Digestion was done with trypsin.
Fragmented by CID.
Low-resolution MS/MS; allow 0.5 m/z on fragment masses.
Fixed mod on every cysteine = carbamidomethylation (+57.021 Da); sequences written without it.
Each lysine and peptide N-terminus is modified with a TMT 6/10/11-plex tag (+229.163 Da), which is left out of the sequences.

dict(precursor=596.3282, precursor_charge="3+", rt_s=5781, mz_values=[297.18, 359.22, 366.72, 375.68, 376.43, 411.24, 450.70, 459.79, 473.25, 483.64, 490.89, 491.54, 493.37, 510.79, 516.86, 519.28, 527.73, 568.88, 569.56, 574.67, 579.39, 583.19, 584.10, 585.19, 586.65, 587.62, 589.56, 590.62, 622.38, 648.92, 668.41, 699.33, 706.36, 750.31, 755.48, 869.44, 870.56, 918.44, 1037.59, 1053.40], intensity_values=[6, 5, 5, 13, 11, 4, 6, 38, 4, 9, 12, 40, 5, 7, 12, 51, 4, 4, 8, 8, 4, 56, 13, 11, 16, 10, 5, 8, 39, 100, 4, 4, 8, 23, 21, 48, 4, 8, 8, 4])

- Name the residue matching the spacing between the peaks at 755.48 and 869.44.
  It works out to 113.96, which fits asparagine (N) (residue mass 114.04).

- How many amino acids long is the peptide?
  It contains 12 residues.

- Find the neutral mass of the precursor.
  Applying (m/z − 1.00728) × 3 yields 1785.963 Da.

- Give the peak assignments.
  [(375.68, "y4 2+"), (411.24, "y5 2+"), (459.79, "y6 2+"), (473.25, "y2-H2O"), (483.64, "b7 2+"), (491.54, "y2"), (516.86, "y7 2+"), (519.28, "b8 2+"), (569.56, "b3"), (583.19, "b9 2+"), (590.62, "parent-H2O 3+"), (622.38, "y3"), (648.92, "b10 2+"), (750.31, "y4"), (755.48, "b5"), (869.44, "b6"), (870.56, "b6 iso1"), (918.44, "y6"), (1037.59, "b8")]

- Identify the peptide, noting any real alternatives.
  EPISVNPAQMDK
Assignment confidence: high